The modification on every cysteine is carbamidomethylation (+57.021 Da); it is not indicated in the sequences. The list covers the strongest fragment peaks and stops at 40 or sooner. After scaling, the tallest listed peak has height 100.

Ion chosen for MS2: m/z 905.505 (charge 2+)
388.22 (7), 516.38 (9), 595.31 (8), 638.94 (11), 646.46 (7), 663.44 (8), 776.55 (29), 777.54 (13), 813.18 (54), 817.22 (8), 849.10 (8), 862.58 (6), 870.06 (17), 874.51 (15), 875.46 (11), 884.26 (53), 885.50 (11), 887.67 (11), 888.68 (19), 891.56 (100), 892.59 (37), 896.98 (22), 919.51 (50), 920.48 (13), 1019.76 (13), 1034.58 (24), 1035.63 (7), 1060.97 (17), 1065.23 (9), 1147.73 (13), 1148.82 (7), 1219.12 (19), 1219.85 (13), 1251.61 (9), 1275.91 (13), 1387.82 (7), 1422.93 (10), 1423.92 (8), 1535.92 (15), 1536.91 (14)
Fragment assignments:
m/z 388.22: y3 +IQK
m/z 862.58: y7
m/z 919.51: y8 +G
m/z 1034.58: y9 +N(deam)
m/z 516.38: b4
m/z 776.55: b6 +FL
m/z 891.56: b7 +N(deam)
m/z 1019.76: b9 +GA
m/z 1275.91: b11 +QQ
m/z 1422.93: b12 +F
m/z 1535.92: b13 +I
m/z 874.51: b7-17
m/z 663.44: y5 or b5
m/z 1147.73: y10 or b10
m/z 777.54: b6 13C
m/z 875.46: b7-17 13C
m/z 892.59: b7 13C
m/z 920.48: y8 13C
m/z 1035.63: y9 13C
m/z 1423.92: b12 13C
m/z 1536.91: b13 13C
Proposed peptides:
  RFLVFLN(deam)GAQQFIQK (confident, 99%)
Modifications: deamidation on N7
Molecular formula: C86H132N22O21
Calculated mass: 1808.9937 Da
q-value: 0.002
From protein: Sublancin immunity protein SunI (sunI, O31989)
Organism: Bacillus subtilis
Observed mass: 1808.995 Da
Residues the ladder does not order: R1-V4, F5-L6, Q14-K15

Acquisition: Organism: Bacillus subtilis subsp. subtilis str. 168. Sample details: strain: 168 trp+; material: cells; extract: Lys-C digest; method: LTQ Orbitrap Elite, CID. The spectra were recorded with CID fragmentation. MS2 resolution: low (0.5 m/z tolerance).